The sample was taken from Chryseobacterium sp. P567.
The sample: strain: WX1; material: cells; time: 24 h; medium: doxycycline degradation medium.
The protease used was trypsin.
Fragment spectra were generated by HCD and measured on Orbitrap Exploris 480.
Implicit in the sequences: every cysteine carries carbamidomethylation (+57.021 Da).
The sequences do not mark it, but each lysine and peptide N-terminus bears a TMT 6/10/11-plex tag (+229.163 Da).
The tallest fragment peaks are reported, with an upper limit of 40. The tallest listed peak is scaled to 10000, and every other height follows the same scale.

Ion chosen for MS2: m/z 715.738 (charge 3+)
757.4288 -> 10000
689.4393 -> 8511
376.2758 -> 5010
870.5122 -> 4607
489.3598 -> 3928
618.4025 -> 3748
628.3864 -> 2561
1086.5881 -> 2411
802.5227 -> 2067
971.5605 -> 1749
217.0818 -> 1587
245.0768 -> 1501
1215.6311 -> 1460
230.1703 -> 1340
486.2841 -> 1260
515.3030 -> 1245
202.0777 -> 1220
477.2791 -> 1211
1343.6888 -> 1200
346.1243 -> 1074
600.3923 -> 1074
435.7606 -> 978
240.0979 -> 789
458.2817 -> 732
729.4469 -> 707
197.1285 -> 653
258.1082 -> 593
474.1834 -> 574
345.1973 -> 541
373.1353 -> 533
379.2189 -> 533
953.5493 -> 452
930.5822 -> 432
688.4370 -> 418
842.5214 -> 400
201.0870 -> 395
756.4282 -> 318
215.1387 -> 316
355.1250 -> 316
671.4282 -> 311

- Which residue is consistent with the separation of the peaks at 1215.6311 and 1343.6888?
  The gap amounts to 128.0577; the matching residue is glutamine (Q) at residue mass 128.0586.

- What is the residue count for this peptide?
  Length: 15 residues.

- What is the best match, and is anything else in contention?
  DLGLEITDEQIAELK
Conf.: 99%
Next best: none in contention

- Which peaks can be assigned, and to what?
  b5 (757.4288) | y4 (689.4393) | y1 (376.2758) | b6 (870.5122) | y2 (489.3598) | y3 (618.4025) | b4 (628.3864) | b8 (1086.5881) | y5 (802.5227) | b7 (971.5605) | int(TD) (217.0818) | int(DE) (245.0768) | b9 (1215.6311) | intact tag (230.1703) | b3 (515.3030) | b10 (1343.6888) | int(TDE) (346.1243) | y3-H2O (600.3923) | int(EQ-H2O) (240.0979) | b2 (458.2817) | int(IT-H2O) (197.1285) | int(EQ) (258.1082) | int(TDEQ) (474.1834) | b1 (345.1973) | int(DEQ) (373.1353) | b7-H2O (953.5493) | y6 (930.5822) | a6 (842.5214) | int(AE) (201.0870) | int(IT) (215.1387) | int(DEQ-H2O) (355.1250) | y4-H2O (671.4282)

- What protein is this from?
  Adenylosuccinate lyase (EU348_03110, A0A411DIM8, Chryseobacterium indologenes), residues 43 to 57 (other genes whose proteins hold it: 1).

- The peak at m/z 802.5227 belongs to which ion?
  You are looking at y5 at m/z 802.5227, which corresponds to the last 5 residues (IAELK), charge 1+.

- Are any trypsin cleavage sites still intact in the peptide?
  No missed cleavages.